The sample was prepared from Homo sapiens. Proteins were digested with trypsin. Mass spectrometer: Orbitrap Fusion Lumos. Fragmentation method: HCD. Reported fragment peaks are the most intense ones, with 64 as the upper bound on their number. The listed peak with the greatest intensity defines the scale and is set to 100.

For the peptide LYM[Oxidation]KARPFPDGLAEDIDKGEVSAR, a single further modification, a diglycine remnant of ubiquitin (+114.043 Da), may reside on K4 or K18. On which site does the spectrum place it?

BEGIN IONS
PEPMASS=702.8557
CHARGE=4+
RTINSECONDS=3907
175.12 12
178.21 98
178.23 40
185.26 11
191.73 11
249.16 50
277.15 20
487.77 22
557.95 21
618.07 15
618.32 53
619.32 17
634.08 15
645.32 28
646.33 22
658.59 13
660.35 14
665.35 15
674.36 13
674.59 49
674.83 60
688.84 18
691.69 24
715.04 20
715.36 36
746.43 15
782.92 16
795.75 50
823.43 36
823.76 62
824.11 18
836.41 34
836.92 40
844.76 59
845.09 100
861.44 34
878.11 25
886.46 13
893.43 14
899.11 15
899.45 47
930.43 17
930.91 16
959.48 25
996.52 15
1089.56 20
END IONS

K4 fits y12(2+) at 645.32, y16(2+) at 836.41 and y8 at 861.44; the alternative, K18, fails to. The modification resides on K4; written in full, LYM[Oxidation]K[GG]ARPFPDGLAEDIDKGEVSAR.

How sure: very high, 99%
Peak labels: 845.09 y22(3+) isotope, 674.83 y23(4+) isotope, 844.76 y22(3+), 618.32 y6, 795.75 y21(3+), 249.16 a2, 674.59 y23(4+), 899.45 y23(3+) isotope, 836.92 y16(2+) isotope, 861.44 y8, 836.41 y16(2+), 645.32 y12(2+), 487.77 y9(2+), 557.95 y16(3+), 715.04 y20(3+), 277.15 b2, 1089.56 y10, 899.11 y23(3+), 746.43 y7, 175.12 y1